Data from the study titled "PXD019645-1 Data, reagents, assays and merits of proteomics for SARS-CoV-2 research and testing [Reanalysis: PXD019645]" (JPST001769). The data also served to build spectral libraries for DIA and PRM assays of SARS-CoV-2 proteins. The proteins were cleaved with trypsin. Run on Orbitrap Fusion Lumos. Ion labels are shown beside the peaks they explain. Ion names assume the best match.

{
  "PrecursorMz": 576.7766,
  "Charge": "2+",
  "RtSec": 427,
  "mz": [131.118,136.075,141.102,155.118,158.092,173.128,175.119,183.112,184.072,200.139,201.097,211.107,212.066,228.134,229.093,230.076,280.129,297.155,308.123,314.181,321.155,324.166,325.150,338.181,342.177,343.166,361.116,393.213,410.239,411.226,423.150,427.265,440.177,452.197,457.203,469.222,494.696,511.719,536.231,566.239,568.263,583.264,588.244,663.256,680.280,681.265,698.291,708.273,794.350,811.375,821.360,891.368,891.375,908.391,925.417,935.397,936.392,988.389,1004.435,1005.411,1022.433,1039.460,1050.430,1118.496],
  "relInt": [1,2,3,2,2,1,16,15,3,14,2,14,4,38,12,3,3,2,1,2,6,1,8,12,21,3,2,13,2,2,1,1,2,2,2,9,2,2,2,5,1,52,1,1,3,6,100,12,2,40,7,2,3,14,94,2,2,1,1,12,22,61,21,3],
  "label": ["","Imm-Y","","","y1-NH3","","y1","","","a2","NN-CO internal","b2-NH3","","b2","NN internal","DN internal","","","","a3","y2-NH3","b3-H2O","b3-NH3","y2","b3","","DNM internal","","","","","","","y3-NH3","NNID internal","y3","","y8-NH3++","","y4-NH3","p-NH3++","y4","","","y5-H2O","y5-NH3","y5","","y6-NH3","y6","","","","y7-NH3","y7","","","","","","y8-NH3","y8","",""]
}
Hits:
1. INNIDNMYR (99%)
Elemental formula: C48H77N15O16S | Calculated monoisotopic mass: 1151.5393 Da | Precursor mass error: -0.6 ppm | Bond coverage: 8 of 8 | Measured neutral mass: 1151.539 Da | Order taken from the database: none